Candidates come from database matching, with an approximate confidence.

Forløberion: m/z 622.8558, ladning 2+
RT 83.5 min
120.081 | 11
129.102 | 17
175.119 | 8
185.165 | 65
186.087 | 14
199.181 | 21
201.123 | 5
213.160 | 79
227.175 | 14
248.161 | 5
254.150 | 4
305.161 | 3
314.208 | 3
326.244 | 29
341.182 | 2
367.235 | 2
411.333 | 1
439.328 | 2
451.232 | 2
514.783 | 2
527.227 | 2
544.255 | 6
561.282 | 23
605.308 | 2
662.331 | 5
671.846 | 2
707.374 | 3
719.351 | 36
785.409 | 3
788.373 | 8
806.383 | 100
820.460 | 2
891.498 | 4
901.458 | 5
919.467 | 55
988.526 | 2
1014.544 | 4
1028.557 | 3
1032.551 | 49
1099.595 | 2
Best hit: VILLSGTPAMSR
How sure: 0.99
PTMs: none
Molecular formula: C54H97N15O16S
Intensity explained: 86%
Protein match: SWI/SNF-related matrix-associated actin-dependent regulator of chromatin subfamily A-like protein 1 (SMARCAL1, Q9NZC9)
Position in protein: 575-586
Protein's organism: Homo sapiens
Annotation:
120.081 | 11 [n/a]
129.102 | 17 [n/a]
175.119 | 8 [y1+]
185.165 | 65 [a2+]
186.087 | 14 [n/a]
199.181 | 21 [internal IL-CO]
201.123 | 5 [internal LS]
213.160 | 79 [b2+]
227.175 | 14 [internal IL]
248.161 | 5 [n/a]
254.150 | 4 [n/a]
305.161 | 3 [n/a]
314.208 | 3 [internal LLS]
326.244 | 29 [b3+]
341.182 | 2 [n/a]
367.235 | 2 [n/a]
411.333 | 1 [a4+]
439.328 | 2 [b4+]
451.232 | 2 [y9-H2O++]
514.783 | 2 [n/a]
527.227 | 2 [n/a]
544.255 | 6 [y5-NH3+]
561.282 | 23 [y5+]
605.308 | 2 [n/a]
662.331 | 5 [y6+]
671.846 | 2 [n/a]
707.374 | 3 [n/a]
719.351 | 36 [y7+]
785.409 | 3 [n/a]
788.373 | 8 [y8-H2O+]
806.383 | 100 [y8+]
820.460 | 2 [n/a]
891.498 | 4 [n/a]
901.458 | 5 [y9-H2O+]
919.467 | 55 [y9+]
988.526 | 2 [n/a]
1014.544 | 4 [y10-H2O+]
1028.557 | 3 [n/a]
1032.551 | 49 [y10+]
1099.595 | 2 [n/a]

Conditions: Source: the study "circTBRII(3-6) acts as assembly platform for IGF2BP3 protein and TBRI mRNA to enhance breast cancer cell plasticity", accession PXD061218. Sample source (organism): Homo sapiens. Recorded for this sample: strain: MDA-MB-231; material: cell lysate; extract: RNA pull-down with biotinylated antisense probe, on-bead tryptic digest. enzyme=trypsin. Acquired on Orbitrap Exploris 480 with HCD.